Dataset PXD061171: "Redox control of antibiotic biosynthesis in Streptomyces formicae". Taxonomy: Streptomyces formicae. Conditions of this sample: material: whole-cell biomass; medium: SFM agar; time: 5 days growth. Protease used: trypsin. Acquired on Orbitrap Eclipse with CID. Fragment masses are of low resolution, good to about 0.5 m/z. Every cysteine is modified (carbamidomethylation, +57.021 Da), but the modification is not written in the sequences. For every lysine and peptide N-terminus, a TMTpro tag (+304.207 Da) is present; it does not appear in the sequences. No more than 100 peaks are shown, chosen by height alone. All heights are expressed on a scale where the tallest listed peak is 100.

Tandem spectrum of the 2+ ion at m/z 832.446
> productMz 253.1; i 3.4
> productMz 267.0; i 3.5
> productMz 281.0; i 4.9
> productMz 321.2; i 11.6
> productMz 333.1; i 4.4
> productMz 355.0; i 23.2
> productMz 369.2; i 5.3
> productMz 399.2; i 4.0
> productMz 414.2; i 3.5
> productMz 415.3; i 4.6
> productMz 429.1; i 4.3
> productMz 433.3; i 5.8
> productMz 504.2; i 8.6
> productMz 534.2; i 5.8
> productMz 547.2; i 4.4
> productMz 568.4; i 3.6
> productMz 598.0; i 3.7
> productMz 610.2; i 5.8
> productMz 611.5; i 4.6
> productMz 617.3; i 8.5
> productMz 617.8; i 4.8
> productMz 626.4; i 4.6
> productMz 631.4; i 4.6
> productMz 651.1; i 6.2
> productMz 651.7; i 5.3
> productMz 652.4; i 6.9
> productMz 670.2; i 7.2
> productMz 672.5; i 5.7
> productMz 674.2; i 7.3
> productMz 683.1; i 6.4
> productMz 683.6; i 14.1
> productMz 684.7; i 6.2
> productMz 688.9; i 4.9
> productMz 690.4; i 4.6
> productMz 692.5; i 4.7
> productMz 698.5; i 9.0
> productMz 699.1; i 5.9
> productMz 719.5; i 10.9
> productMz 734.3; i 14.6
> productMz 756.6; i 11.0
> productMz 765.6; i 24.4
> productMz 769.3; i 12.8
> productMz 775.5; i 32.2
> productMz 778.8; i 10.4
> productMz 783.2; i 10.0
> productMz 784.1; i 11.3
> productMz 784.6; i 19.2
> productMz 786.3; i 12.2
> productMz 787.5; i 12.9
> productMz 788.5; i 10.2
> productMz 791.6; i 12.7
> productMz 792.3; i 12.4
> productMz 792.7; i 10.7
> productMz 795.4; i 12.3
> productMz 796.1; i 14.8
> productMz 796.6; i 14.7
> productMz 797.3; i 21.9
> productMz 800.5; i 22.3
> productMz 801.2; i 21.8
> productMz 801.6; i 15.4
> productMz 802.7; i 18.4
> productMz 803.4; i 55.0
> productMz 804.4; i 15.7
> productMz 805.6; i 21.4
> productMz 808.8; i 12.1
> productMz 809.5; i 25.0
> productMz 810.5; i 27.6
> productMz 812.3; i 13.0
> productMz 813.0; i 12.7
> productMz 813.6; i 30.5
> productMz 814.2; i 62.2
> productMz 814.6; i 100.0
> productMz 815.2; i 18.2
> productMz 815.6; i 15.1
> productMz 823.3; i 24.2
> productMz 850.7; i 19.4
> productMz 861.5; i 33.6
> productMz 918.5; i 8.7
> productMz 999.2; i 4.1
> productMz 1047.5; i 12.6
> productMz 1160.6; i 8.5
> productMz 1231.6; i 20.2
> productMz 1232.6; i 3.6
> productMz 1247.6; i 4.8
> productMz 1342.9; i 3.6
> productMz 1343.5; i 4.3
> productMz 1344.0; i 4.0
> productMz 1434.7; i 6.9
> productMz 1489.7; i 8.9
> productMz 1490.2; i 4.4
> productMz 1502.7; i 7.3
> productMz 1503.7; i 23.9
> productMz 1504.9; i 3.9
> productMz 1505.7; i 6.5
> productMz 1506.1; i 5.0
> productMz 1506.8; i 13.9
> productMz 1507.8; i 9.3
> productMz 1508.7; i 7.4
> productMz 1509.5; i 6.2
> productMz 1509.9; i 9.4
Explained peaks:
- 803.4: y7
- 1160.6: y10
- 1231.6: y11
- 433.3: b1
- 504.2: b2
- 861.5: b5
- 1247.6: b9
- 1489.7: b11
- 399.2: y3-H2O
- 1342.9: b10-H2O
- 617.3: y5 or b3
- 918.5: y8 or b6
- 1047.5: y9 or b7
- 823.3: prec-H2O 2+
- 804.4: y7 isotope
- 1232.6: y11 isotope
Top hit: QALEDGETVLER [high, 90%]
Modifications: only the fixed ones
Elemental formula: C64[13C]7H119N17[15N]2O26
Backbone bonds with an ion: 5 of 11
From protein: Xanthine and CO dehydrogenases maturation factor, XdhC/CoxF family (KY5_6399, A0A291QIR4)
Residues: 65-76